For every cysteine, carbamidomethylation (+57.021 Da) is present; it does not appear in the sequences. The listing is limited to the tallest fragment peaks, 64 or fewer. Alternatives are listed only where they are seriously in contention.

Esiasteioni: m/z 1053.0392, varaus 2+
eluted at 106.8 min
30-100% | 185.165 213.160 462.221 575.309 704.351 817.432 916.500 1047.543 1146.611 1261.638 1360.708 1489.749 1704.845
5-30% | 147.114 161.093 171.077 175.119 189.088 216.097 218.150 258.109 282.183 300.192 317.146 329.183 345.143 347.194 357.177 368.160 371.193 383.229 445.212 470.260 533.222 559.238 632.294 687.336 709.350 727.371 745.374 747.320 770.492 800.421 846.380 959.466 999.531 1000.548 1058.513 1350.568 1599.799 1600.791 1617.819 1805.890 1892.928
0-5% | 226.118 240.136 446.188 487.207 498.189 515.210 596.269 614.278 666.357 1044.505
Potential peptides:
1) IVSTSQEVDVMVLEIDEAK (prob. 99%)
Molecular formula: C90H153N21O34S
Calculated monoisotopic mass: 2104.0610 Da
Error: +1.4 ppm
Share of listed intensity explained: 87%
Bonds covered: 17 of 18
Protein's organism: Paracoccus denitrificans
Order not shown by the fragments: I1-V2
Marked peaks: 147.114: y1, 161.093: internal ST-CO, 171.077: internal ST-H2O, 185.165: a2, 189.088: internal ST, 213.160: b2, 216.097: internal SQ, 218.150: y2, 258.109: internal QE, 282.183: b3-H2O, 300.192: b3, 317.146: internal TSQ, 329.183: y3-H2O, 345.143: internal SQE, 347.194: y3, 357.177: internal QEV, 383.229: b4-H2O, 445.212: internal VDVM, 446.188: internal TSQE, 462.221: y4, 470.260: b5-H2O, 487.207: internal EIDE, 575.309: y5, 704.351: y6, 727.371: b7-H2O, 745.374: b7, 817.432: y7, 916.500: y8, 959.466: b9, 1047.543: y9, 1146.611: y10, 1261.638: y11, 1360.708: y12, 1489.749: y13, 1599.799: y14-H2O, 1600.791: y14-NH3, 1617.819: y14, 1704.845: y15, 1805.890: y16, 1892.928: y17

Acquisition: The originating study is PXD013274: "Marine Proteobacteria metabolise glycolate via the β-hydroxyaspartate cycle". This one is from Paracoccus denitrificans PD1222. Conditions of this sample: strain: PD1222; material: cells; time: mid-exponential phase; extract: SDS lysate, tryptic peptides (SP3). Protease for the digest: trypsin. Which instrument? Q Exactive.